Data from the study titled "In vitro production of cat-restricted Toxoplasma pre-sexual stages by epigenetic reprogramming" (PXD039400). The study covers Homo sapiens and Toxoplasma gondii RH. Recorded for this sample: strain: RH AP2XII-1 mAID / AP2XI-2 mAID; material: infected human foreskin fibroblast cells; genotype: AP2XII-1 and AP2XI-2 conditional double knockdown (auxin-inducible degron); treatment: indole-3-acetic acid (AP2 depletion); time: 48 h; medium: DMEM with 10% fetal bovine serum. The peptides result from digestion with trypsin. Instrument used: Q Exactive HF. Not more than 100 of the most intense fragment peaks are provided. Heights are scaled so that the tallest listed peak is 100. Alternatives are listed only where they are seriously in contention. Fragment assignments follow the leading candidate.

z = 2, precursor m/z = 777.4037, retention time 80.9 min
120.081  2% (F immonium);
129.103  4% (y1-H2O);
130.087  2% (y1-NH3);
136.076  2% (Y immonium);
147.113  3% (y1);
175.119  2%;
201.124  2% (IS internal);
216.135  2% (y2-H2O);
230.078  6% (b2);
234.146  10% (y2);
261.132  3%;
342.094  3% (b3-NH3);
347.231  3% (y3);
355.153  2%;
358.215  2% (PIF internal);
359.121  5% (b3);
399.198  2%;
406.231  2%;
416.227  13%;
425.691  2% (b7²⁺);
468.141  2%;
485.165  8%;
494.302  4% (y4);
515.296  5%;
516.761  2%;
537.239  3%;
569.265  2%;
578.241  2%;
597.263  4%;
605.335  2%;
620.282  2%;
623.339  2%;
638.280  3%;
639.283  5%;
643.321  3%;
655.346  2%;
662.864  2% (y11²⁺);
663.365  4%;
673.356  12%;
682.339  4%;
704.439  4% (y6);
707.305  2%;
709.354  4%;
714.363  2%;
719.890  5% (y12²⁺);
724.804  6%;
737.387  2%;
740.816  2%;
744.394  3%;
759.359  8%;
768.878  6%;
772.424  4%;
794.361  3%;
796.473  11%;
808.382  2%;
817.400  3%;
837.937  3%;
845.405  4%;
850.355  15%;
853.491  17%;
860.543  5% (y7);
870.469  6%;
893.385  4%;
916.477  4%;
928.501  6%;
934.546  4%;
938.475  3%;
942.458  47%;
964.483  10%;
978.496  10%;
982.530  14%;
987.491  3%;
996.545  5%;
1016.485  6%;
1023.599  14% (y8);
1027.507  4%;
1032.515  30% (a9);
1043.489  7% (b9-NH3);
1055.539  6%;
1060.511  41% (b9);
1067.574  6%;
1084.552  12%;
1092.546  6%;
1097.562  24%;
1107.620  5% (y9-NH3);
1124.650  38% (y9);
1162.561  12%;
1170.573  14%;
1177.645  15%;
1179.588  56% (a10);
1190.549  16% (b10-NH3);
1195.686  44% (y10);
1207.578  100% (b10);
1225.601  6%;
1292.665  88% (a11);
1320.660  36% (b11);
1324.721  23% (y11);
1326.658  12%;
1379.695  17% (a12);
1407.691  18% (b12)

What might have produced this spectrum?
DNEATYRPIFISK
How sure: near certain